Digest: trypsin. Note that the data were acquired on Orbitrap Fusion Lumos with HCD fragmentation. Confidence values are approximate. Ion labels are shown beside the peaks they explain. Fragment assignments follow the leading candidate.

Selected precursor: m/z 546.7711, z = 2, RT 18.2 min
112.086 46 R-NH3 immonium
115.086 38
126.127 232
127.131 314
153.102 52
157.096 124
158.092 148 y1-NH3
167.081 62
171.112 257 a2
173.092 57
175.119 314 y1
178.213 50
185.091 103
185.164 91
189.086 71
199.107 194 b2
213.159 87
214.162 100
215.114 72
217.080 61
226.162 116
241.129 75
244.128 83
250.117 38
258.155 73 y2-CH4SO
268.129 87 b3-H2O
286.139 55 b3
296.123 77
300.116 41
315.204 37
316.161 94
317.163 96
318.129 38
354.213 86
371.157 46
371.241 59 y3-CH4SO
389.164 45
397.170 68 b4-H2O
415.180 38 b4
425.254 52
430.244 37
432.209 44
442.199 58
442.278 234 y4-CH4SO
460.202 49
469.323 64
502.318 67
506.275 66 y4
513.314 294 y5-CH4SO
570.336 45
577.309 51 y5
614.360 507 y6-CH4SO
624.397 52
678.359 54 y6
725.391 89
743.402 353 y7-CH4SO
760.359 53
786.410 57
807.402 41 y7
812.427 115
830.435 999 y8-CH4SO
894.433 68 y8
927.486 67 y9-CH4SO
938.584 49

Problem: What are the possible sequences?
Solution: TPSETAALM(ox)R
Certainty: 99%

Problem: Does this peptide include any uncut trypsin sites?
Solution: No missed cleavages.

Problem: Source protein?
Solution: Succinate--CoA ligase [ADP-forming] subunit alpha (sucD, A0AA45L3A4), residues 280 to 289.

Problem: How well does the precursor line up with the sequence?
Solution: The deviation from the calculated m/z of 546.7713 is -0.4 ppm.

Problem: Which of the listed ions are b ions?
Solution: b2, b3 and b4.